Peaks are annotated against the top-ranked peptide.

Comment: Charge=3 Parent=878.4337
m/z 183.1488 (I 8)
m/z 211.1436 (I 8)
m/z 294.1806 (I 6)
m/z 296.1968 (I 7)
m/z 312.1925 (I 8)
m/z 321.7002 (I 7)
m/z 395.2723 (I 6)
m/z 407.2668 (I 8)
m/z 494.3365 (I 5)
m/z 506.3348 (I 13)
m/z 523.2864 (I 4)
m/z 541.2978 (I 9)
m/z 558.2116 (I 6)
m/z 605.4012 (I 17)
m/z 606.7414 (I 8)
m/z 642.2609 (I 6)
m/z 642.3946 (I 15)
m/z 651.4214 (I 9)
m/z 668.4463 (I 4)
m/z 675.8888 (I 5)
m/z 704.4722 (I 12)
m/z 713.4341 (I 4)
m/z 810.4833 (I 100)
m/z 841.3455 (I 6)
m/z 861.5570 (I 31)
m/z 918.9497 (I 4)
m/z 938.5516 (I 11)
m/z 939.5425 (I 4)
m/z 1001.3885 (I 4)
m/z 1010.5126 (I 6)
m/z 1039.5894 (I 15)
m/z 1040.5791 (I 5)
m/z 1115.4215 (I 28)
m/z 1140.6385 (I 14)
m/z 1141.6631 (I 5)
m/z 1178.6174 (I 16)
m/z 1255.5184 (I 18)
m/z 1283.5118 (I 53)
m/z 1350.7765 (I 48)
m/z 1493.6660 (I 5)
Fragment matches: 810.4833 (y8) | 1283.5118 (b11) | 1350.7765 (y13) | 1115.4215 (b9) | 1255.5184 (a11) | 642.3946 (y6) | 1039.5894 (y10) | 1140.6385 (y11) | 938.5516 (y9) | 541.2978 (internal PLTTQ) | 312.1925 (internal PLT) | 211.1436 (internal PL) | 183.1488 (internal PL-CO) | 606.7414 (b10++) | 321.7002 (y6++) | 558.2116 (b9++) | 642.2609 (b11++) | 294.1806 (internal PLT-H2O) | 841.3455 (b7) | 675.8888 (y13++) | 1001.3885 (b8) | 713.4341 (y7)
Proposed peptides: {"GYADRYDC(cam)NPAPLTTQPAPGIVTR": "high"}
PTMs: carbamidomethylation on C8
Explained intensity: 70%
Bonds covered: 11 of 23
From protein: Esterase/lipase/thioesterase (FRAAL1962, Q0RPC1)
Residues whose order the peaks leave open: G1-D7, P12-L13, P19-R24

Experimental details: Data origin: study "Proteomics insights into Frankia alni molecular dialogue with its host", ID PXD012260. This sample is of Frankia alni ACN14a origin. Proteins briefly run into SDS-PAGE, excised as a single band, trypsin-digested; peptides analysed by nanoLC-MS/MS on a Q Exactive HF. Sample details: strain: ACN14a. The digesting enzyme was trypsin.